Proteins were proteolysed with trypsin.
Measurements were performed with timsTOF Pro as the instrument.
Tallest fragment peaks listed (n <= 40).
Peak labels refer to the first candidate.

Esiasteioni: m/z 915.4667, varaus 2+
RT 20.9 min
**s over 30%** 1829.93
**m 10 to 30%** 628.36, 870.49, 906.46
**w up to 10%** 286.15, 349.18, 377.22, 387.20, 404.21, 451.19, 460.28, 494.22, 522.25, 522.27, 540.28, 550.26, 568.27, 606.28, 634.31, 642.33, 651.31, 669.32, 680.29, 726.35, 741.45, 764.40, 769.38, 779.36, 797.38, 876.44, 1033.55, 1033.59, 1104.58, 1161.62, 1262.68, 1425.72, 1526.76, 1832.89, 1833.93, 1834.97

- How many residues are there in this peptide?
  It has 17 residues.

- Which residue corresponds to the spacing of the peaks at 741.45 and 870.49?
  A residue mass of 129.04, that of glutamate (E), matches the observed gap of 129.04.

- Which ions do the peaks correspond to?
  460.28: y4
628.36: y6 +PA
741.45: y7 +L
870.49: y8 +E
1033.55: y9 +Y
1104.58: y10 +A
1161.62: y11 +G
1262.68: y12 +T
1425.72: y13 +Y
1526.76: y14 +T
568.27: b5
669.32: b6 +T
726.35: b7 +G
797.38: b8 +A
387.20: b4-H2O
550.26: b5-H2O
651.31: b6-H2O
779.36: b8-H2O
540.28: a5
769.38: a8
906.46: parent-H2O++
1829.93: parent

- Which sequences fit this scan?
  FGVTYTGAYELPAEIAK 0.99

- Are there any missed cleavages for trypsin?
  Count: 0.

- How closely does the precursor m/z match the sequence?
  The computed m/z is 915.4696; the error is therefore -3.2 ppm.

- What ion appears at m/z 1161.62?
  For m/z 1161.62, the assignment is y11: the last 11 residues (GAYELPAEIAK), charge 1+.

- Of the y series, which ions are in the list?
  y4, y6, y7, y8, y9, y10, y11, y12, y13 and y14.